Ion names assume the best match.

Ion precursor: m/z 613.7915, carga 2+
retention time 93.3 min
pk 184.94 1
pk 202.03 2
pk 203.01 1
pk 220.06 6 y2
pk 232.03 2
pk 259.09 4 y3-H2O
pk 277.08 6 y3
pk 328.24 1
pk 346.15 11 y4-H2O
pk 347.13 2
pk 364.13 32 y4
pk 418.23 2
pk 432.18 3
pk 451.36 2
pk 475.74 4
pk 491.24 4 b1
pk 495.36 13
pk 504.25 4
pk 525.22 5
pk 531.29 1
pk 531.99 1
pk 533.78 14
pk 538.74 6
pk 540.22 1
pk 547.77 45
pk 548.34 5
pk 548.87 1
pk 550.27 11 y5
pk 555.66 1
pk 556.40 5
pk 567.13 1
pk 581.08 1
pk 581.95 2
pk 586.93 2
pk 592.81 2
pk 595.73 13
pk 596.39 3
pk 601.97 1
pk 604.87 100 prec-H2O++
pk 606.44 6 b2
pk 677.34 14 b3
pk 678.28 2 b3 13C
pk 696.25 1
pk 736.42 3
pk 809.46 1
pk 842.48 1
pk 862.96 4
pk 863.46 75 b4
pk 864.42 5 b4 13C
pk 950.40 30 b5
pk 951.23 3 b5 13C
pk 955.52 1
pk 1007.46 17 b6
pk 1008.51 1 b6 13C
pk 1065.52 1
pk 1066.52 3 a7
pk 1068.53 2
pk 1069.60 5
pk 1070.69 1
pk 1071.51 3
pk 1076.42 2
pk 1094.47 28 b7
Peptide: [+304.2071]-WDAWSGSN (prob. 99%)
Modified residues: a TMTpro tag on the N-terminus
Chemical formula: C49[13C]7H76N12[15N]2O17
Mass error: -0.3 ppm
Share of listed intensity explained: 67%
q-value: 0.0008
Observed mass: 1225.568 Da
Order not shown by the fragments: none

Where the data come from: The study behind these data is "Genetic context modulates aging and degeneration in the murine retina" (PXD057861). The sample originates from Mus musculus. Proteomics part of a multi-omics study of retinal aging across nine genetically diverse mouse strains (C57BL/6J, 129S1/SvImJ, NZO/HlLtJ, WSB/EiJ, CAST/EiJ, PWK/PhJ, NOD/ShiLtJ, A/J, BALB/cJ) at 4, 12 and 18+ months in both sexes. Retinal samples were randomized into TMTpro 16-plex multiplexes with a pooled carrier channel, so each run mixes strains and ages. Sample conditions: material: retina; mixed conditions: nine mouse strains at 4, 12 and 18 months, both sexes, plus pooled carrier channel. Protease: trypsin. Acquisition details: instrument Orbitrap Eclipse, fragmentation CID. Expect fragment mass errors of up to 0.5 m/z.